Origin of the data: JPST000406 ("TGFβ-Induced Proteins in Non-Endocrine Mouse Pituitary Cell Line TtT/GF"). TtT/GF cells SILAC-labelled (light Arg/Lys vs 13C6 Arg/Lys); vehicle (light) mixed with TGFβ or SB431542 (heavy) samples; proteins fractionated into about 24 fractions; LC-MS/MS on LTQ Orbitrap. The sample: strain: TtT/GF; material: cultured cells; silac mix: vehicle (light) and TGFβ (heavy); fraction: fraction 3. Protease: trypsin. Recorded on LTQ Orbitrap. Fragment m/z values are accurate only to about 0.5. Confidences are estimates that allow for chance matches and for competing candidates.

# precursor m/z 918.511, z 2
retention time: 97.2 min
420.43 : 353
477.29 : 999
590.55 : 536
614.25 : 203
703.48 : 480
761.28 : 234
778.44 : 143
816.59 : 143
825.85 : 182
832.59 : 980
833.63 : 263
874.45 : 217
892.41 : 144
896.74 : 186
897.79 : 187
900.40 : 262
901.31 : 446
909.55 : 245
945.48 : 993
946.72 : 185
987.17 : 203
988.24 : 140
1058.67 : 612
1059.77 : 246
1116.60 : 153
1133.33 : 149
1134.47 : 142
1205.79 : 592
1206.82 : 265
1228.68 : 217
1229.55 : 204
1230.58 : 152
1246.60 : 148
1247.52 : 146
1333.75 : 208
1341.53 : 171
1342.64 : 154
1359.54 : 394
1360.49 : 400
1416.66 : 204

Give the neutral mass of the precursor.
The expression (m/z − 1.00728) × 2 evaluates to 1835.007 Da.

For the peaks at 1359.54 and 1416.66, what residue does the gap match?
That is a gap of 57.12, so it matches glycine (G) (residue mass 57.02).

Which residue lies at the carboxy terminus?
It is lysine (K).

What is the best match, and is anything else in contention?
1. VSSDNQFLLELIGGPLK(+6) (prob. 99%)

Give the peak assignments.
420.43	y4+
477.29	y5+
590.55	y6+
614.25	b6-NH3+
703.48	y7+
761.28	b7-NH3+
778.44	b7+
816.59	y15-H2O++
832.59	y8+
833.63	y8+ isotope
874.45	b8-NH3+
909.55	prec-H2O++
945.48	y9+
1058.67	y10+
1059.77	y10+ isotope
1116.60	b10-NH3+
1133.33	b10+
1205.79	y11+
1206.82	y11+ isotope
1228.68	b11-H2O+
1246.60	b11+
1247.52	b11+ isotope
1333.75	y12+
1359.54	b12+
1360.49	b12+ isotope
1416.66	b13+

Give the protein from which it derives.
Thrombospondin-2 (Thbs2, Q03350), residues 297 to 313.

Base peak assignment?
The peak at m/z 477.29 is the ion y5+, which here means the last 5 residues (GGPLK), charge 1+.

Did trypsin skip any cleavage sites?
None present.